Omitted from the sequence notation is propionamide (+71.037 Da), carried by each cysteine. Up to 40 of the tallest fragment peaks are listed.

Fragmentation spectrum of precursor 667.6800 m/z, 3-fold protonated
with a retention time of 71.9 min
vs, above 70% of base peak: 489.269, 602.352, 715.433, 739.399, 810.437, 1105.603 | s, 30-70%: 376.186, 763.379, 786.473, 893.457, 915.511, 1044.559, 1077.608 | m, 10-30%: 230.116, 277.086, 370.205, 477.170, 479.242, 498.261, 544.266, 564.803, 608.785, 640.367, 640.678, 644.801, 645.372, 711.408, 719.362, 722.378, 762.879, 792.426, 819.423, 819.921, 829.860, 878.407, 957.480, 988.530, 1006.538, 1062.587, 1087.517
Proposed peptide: none found
Precursor neutral mass: 2000.018 Da

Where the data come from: Sampled organism(s): Homo sapiens. The sample: material: cerebral cortex; clinical group: Alzheimer disease; extract: sarkosyl-insoluble fraction. Proteins were proteolysed with trypsin. The peptides were measured on timsTOF Pro.